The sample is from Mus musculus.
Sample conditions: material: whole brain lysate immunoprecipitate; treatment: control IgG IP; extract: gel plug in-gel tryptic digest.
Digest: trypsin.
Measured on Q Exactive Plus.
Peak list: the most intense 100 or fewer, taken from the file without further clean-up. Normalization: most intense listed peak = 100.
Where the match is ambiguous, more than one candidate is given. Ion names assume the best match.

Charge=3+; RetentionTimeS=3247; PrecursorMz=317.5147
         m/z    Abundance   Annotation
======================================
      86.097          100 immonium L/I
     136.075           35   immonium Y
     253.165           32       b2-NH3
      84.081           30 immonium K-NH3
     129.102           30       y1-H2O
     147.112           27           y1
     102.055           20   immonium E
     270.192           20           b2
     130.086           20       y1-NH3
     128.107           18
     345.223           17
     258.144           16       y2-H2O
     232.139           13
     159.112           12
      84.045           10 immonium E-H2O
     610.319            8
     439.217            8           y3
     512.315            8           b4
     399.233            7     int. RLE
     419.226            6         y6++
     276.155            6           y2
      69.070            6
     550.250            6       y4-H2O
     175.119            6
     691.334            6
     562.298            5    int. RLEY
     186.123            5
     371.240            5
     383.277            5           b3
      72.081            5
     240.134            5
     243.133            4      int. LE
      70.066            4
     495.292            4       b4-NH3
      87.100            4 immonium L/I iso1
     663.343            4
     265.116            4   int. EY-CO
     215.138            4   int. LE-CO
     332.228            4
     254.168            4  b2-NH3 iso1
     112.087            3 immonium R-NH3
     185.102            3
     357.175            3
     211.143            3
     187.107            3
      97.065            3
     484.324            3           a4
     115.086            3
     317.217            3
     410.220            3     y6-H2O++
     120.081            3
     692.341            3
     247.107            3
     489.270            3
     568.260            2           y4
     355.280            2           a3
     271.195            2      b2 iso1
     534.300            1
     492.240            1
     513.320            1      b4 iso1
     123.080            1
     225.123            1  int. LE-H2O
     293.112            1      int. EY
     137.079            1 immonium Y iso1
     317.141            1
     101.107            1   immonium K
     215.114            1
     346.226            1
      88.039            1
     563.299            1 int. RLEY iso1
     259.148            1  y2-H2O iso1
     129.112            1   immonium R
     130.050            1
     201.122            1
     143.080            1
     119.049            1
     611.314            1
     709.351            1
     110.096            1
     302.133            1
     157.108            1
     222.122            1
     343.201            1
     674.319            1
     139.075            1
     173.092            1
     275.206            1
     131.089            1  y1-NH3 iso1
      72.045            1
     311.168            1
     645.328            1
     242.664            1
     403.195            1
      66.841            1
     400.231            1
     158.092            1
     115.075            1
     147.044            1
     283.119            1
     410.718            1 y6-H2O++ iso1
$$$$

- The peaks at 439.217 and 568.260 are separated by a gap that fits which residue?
  The spacing comes out at 129.043. That corresponds to glutamate (E), residue mass 129.043.

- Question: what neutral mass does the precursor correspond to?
  It comes to 949.522 Da, via (m/z − 1.00728) × 3.

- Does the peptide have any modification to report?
  The answer is no.

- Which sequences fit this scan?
  IRLEYEK (prob. 99%)

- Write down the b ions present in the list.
  b2, b3 and b4.

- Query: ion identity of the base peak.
  Peak at m/z 86.097, assigned immonium L/I: the immonium ion of leucine or isoleucine.

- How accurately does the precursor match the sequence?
  A theoretical m/z of 317.5150 puts the error at -1.1 ppm.

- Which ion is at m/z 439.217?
  It is y3 at m/z 439.217: the last 3 residues (YEK), charge 1+.